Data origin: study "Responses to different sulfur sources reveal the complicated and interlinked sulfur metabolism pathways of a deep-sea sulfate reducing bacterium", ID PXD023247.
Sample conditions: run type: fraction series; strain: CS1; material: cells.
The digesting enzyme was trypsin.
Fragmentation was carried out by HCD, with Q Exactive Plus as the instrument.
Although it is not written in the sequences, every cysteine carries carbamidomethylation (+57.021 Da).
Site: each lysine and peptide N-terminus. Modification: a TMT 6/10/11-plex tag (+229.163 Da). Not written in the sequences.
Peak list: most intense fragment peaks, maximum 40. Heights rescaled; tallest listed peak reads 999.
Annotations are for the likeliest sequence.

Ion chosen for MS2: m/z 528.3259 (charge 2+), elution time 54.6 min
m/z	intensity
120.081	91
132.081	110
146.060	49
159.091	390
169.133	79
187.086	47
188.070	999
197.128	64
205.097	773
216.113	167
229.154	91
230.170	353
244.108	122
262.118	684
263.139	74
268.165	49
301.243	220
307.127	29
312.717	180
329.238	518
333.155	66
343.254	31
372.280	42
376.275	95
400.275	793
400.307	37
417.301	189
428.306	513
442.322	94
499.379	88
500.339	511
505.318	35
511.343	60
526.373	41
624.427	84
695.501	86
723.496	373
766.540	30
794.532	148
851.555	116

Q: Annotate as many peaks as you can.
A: y1 (205.097); y2 (262.118); y3 (333.155); b1 (329.238); b2 (428.306); b4 (624.427); b5 (723.496); b6 (794.532); b7 (851.555); y1-H2O (187.086); y2-H2O (244.108); a1 (301.243); a2 (400.307); a3 (499.379); a5 (695.501); a6 (766.540); internal-VP-CO (169.133); internal-VP (197.128); internal-PVA (268.165); imm(W) (159.091); whole tag (230.170)

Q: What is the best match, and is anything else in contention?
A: VVVPVAGW
Est. probability: 0.99